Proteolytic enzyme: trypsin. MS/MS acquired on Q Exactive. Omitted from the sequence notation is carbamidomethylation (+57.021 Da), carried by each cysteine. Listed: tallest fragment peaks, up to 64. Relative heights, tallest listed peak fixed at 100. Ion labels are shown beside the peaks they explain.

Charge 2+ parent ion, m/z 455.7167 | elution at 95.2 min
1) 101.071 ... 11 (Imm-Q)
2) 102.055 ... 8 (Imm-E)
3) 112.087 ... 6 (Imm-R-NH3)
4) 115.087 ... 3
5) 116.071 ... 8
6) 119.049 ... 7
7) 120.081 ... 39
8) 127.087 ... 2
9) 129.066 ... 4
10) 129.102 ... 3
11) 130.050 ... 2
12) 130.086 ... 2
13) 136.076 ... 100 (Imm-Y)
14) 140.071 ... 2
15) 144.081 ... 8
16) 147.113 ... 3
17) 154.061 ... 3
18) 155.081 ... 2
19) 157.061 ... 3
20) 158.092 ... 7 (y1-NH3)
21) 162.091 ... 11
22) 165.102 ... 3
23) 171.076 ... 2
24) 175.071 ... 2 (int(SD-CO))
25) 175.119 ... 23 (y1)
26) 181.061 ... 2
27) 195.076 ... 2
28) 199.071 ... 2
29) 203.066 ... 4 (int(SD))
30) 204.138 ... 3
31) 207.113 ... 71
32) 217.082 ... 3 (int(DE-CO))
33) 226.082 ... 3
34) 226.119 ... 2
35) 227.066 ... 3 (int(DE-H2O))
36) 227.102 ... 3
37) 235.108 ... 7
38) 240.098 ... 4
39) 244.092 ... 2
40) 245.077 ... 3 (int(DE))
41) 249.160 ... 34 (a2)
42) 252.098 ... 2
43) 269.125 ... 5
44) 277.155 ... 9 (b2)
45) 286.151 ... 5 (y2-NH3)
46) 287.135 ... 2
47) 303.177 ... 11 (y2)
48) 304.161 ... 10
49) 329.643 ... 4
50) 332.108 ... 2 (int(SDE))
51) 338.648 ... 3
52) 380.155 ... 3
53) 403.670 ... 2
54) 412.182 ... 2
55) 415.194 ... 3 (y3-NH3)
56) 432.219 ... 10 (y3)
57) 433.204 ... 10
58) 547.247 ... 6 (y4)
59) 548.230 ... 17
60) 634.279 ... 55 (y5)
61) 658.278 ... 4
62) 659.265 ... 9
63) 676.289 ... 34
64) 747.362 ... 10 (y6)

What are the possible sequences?
YLSDEQR [very strong]